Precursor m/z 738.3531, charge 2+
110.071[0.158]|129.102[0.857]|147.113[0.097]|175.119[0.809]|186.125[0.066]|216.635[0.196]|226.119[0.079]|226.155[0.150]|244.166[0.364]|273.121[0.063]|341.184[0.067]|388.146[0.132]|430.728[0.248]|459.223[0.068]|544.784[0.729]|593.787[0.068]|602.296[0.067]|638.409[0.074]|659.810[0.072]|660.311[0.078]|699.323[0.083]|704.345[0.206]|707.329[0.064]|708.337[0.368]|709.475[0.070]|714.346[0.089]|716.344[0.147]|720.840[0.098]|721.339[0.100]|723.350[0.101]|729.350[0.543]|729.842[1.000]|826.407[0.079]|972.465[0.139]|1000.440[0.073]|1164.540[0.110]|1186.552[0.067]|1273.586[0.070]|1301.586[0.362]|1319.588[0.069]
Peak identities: y1 +R = 175.119 | y6 = 704.345 | y7^2 +R = 430.728 | y9^2 +VE = 544.784 | y10^2 +D = 602.296 | b3 +SGQ = 273.121 | b4 +D = 388.146 | b12 = 1301.586 | y8-17 = 972.465 | y10-17 = 1186.552 | y10-17^2 = 593.787 | a12 = 1273.586 | prec-18^2 = 729.350 | prec-17^2 = 729.842 | imm. H = 110.071
Candidate sequences: {"SGQDVERGTFSHR": "99%"}
Modified residues: none | Molecular formula: C60H94N22O22 | Calculated monoisotopic mass: 1474.6913 Da | Error: +0.2 ppm | Explained intensity: 56% | Bond coverage: 5 of 12 | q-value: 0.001 | Cleavage: one end was not made by the enzyme | Stretches of unproven order: S1-Q3, V5-E6, G8-H12

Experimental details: Sample from Mus musculus. NP40 lysis; anti-ARAF immunoprecipitation with protein-A magnetic beads; on-bead trypsin/LysC digestion; C18 StageTip desalting; nanoLC on a 50 cm C18 column; Q Exactive HF-X, data-dependent top-20 HCD, label-free. Sample details: strain: NRAS-mutated mouse melanoma cells; material: cultured melanoma cells; medium: HAM F-12 with 10% fetal bovine serum; extract: anti-ARAF immunoprecipitation, on-bead tryptic digest. Proteins were proteolysed with trypsin. The spectra come from Q Exactive HF-X, and fragmentation was by HCD.